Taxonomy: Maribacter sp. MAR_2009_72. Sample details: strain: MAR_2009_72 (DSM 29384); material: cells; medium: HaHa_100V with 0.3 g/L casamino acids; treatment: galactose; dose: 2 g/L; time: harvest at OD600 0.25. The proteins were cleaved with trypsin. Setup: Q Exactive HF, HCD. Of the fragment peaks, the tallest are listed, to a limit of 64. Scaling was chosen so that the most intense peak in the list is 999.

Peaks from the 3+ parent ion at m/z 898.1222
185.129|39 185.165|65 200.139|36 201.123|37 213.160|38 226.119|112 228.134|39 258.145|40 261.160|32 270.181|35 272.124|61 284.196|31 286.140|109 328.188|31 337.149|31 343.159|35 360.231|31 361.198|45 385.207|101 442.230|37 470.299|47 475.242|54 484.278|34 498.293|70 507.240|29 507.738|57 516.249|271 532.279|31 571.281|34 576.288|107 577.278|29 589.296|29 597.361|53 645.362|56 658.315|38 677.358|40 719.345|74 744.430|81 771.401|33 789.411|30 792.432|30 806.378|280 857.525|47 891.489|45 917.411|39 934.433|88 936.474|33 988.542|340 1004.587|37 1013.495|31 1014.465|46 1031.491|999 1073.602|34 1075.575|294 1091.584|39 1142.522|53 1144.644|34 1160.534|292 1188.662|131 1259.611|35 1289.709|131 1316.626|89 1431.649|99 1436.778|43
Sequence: VLDGLVFLFSAVDGVEPQSE(me)TNWR, 0.90
Modified residues: methylation on E20; Molecular formula: C123H186N30O38; Theoretical neutral mass: 2691.3544 Da; Intensity explained: 68%; Bonds covered: 18 of 23; Precursor neutral mass: 2691.345 Da; Order not fixed by the main ion series: V1-L2, L8-F9, S10-V12, W23-R24
Fragment assignments: 185.17 -> a2 | 213.16 -> b2 | 226.12 -> internal PQ | 258.15 -> internal SAV | 261.16 -> internal FL | 270.18 -> internal GLV | 272.12 -> internal VDG | 286.14 -> internal LDG | 328.19 -> b3 | 343.16 -> internal AVDG | 360.23 -> internal LVF | 361.20 -> y2 | 385.21 -> b4 | 470.30 -> a5 | 475.24 -> y3 | 498.29 -> b5 | 507.24 -> y8-H2O++ | 507.74 -> y8-NH3++ | 516.25 -> y8++ | 576.29 -> y4 | 597.36 -> b6 | 719.35 -> y5 | 744.43 -> b7 | 806.38 -> y6 | 917.41 -> y7-NH3 | 934.43 -> y7 | 1004.59 -> b9 | 1014.47 -> y8-NH3 | 1031.49 -> y8 | 1073.60 -> b10-H2O | 1142.52 -> y9-H2O | 1144.64 -> b11-H2O | 1160.53 -> y9 | 1259.61 -> y10 | 1316.63 -> y11 | 1431.65 -> y12